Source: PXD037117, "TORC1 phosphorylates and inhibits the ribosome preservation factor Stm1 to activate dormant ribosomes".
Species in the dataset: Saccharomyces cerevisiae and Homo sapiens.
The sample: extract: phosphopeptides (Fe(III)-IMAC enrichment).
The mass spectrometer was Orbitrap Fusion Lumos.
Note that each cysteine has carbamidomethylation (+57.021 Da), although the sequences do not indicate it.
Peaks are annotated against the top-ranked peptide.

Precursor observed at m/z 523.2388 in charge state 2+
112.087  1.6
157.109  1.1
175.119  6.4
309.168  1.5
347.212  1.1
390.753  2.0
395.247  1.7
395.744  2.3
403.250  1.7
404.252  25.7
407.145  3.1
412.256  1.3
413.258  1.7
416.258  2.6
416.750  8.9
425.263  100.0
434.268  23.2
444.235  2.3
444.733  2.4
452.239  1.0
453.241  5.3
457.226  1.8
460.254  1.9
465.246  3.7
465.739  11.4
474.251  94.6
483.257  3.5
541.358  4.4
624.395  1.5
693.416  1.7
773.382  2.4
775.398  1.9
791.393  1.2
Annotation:
m/z 112.087: R-NH3 immonium
m/z 157.109: y1-H2O
m/z 175.119: y1
m/z 407.145: b3-H3PO4
m/z 474.251: precursor-H3PO4++
m/z 541.358: y4
m/z 773.382: b6-H3PO4
m/z 791.393: y6-H3PO4
Call: RT[+79.9663]S[+79.9663]PRLR, probability 99%
Modified residues: phosphorylation on T2 and phosphorylation on S3
Formula: C36H70N16O16P2
Calculated mass: 1044.4631 Da
Mass error: -0.0 ppm
Precursor neutral mass: 1044.463 Da